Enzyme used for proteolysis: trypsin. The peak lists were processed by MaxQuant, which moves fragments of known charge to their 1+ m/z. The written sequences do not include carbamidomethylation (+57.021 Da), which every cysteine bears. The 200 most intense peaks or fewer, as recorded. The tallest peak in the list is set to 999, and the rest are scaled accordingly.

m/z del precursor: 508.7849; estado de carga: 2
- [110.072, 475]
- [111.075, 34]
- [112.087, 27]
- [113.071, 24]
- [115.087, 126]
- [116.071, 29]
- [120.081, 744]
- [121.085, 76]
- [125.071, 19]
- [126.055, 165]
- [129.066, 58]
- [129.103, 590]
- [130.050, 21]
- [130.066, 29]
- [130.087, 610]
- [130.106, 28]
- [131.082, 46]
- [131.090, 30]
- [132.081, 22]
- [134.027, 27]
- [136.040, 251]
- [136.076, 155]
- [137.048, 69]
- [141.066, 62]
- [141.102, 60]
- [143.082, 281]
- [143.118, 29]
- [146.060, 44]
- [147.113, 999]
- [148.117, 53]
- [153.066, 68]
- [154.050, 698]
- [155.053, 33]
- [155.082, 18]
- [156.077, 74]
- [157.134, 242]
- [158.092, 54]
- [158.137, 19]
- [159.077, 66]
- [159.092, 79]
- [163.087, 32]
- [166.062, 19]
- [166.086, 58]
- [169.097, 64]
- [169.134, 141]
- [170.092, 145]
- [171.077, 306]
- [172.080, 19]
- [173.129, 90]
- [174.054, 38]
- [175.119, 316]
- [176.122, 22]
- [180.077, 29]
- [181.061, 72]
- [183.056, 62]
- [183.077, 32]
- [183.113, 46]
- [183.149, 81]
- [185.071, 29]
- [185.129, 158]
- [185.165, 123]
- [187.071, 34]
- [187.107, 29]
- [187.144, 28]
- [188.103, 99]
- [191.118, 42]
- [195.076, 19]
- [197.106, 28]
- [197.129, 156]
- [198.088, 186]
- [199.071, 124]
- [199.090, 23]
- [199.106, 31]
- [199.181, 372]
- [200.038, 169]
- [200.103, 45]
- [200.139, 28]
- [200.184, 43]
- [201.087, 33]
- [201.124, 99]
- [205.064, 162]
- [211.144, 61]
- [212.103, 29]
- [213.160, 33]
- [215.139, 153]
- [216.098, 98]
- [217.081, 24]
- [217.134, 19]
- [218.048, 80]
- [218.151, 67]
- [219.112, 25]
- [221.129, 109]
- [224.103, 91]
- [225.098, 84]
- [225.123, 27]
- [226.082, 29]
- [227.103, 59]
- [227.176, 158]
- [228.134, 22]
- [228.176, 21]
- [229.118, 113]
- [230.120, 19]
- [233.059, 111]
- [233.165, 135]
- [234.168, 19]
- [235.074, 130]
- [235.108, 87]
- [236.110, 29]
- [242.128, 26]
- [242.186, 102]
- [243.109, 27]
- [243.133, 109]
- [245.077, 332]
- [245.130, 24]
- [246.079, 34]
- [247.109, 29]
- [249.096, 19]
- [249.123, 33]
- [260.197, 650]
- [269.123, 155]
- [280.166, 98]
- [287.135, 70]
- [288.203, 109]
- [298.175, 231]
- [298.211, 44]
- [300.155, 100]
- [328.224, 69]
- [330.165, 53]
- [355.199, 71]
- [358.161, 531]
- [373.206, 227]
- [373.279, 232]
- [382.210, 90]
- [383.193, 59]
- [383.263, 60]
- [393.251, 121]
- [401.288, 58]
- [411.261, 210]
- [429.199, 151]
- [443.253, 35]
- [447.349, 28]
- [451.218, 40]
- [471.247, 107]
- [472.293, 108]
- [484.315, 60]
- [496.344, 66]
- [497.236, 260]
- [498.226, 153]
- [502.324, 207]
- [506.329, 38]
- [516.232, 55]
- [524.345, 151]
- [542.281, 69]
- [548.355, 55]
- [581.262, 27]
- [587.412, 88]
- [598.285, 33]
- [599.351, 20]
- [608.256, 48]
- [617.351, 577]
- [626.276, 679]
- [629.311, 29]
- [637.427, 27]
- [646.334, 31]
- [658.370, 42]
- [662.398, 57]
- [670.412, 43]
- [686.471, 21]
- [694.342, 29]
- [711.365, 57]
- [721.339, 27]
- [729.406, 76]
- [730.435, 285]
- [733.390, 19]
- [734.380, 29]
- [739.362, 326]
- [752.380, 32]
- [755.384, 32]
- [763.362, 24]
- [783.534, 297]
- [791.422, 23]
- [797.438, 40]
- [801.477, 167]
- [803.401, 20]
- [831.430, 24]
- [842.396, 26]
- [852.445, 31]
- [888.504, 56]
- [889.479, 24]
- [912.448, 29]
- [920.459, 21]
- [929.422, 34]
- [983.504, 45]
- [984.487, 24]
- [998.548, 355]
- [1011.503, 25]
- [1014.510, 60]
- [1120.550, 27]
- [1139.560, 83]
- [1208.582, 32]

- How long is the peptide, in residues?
  A total of 9 residues.

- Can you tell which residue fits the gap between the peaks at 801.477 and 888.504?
  With a residue mass of 87.032, serine (S) matches the gap of 87.027.

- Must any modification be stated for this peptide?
  Negative.

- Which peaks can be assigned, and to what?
  147.113 [y1 +K], 260.197 [y2 +I], 373.279 [y3 +I], 502.324 [y4 +E], 617.351 [y5 +D], 730.435 [y6 +L], 801.477 [y7 +A], 888.504 [y8 +S], 216.098 [b2 +QS], 287.135 [b3 +A], 129.103 [y1-H2O], 130.087 [y1-NH3], 242.186 [y2-H2O], 484.315 [y4-H2O], 198.088 [b2-H2O], 199.071 [b2-NH3], 269.123 [b3-H2O], 382.210 [b4-H2O], 383.193 [b4-NH3], 497.236 [b5-H2O], 626.276 [b6-H2O], 739.362 [b7-H2O], 852.445 [b8-H2O], 188.103 [a2], 300.155 [internal-ALD], 358.161 [internal-LDE], 429.199 [internal-ALDE], 471.247 [internal-LDEI], 131.090 [y1-NH3 isotope], 148.117 [y1 isotope], 199.090 [b2-H2O isotope]

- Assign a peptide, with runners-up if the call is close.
  #1 QSALDEIIK (99%)

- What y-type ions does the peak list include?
  y1, y2, y3, y4, y5, y6, y7 and y8.

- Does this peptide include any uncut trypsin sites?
  None were missed.

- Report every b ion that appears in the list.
  b2 and b3.

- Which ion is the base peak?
  The peak at m/z 147.113 is the ion y1, which here means the last residue (K), charge 1+.